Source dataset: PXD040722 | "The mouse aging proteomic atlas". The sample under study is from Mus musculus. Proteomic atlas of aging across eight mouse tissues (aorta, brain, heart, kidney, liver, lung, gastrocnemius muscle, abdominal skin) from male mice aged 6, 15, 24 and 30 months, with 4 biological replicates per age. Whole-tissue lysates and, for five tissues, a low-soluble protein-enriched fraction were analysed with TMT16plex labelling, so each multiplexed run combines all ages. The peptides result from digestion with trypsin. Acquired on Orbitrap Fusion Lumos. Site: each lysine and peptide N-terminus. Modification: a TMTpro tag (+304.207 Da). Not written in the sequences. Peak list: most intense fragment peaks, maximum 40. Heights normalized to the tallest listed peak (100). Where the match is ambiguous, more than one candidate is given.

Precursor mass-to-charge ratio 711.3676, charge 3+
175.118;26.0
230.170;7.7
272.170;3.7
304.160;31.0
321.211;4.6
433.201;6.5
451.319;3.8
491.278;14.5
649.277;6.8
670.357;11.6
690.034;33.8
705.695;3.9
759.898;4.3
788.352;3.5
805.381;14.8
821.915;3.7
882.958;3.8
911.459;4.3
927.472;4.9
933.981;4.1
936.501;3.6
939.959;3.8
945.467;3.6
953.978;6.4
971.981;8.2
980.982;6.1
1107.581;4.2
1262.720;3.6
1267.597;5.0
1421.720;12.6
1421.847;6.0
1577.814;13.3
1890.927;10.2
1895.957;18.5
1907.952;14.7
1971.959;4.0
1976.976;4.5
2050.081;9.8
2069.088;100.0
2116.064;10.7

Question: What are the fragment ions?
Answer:
175.12,y1
304.16,y2
433.20,y3
491.28,b2
649.28,y5
690.03,parent-64(3+)
705.70,parent-17(3+)
788.35,y6-17
805.38,y6
1577.81,y11-64

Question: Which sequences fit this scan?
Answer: ADAM[+15.9949]AKDRSEEER
Reliability: 99%

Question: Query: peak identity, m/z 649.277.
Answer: Identity of m/z 649.277: y5 - the last 5 residues (SEEER), charge 1+.

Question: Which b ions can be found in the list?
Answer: b2.

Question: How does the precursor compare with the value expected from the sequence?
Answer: By calculation the m/z is 711.3681, which means an error of -0.7 ppm.